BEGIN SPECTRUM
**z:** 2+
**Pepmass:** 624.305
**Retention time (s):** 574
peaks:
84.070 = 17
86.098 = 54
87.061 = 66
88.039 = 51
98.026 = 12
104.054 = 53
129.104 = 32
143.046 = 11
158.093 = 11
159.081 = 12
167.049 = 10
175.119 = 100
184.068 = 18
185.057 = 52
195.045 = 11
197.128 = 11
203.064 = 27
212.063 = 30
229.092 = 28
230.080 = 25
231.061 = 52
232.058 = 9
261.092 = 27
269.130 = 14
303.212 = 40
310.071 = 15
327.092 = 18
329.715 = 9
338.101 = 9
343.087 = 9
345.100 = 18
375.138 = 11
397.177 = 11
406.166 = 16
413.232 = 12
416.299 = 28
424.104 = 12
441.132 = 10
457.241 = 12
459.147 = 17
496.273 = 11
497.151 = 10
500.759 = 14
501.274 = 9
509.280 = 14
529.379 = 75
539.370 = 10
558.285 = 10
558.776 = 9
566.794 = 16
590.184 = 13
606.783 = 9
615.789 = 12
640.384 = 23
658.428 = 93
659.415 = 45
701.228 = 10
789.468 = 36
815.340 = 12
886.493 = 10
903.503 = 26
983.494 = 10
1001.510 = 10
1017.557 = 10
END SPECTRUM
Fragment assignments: 86.098 is imm L/I | 88.039 is a1 | 104.054 is imm M | 158.093 is y1-NH3 | 175.119 is y1 | 203.064 is a2 | 229.092 is int NN | 230.080 is int DN | 231.061 is b2 | 261.092 is int ME | 303.212 is y2 | 327.092 is b3-H2O | 329.715 is y5²⁺ | 345.100 is b3 | 375.138 is int NME | 416.299 is y3 | 441.132 is b4-H2O | 459.147 is b4 | 500.759 is y8-NH3²⁺ | 509.280 is y8²⁺ | 529.379 is y4 | 558.285 is y9-NH3²⁺ | 566.794 is y9²⁺ | 590.184 is b5 | 615.789 is prec-NH3²⁺ | 658.428 is y5 | 701.228 is b6-H2O | 789.468 is y6 | 886.493 is y7-NH3 | 903.503 is y7 | 1017.557 is y8
What it could be:
1. DDNNMEIIKR (very strong)
Modifications: none
Theoretical neutral mass: 1246.5976 Da
Intensity explained: 62%
Backbone bonds with an ion: 9 of 9
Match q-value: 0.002
From protein: Multiple inositol polyphosphate phosphatase 1 (100578307, A0A7M7G9X0)
Organism: Apis mellifera
Measured neutral mass: 1246.595 Da

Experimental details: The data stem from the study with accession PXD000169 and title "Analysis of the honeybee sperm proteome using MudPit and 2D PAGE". Sample origin: Apis mellifera. Conditions of this sample: material: sperm; time: adult male, 2-3 weeks after emergence; method: MudPIT, strong cation exchange then C18, Agilent QTOF. The proteins had been digested by trypsin.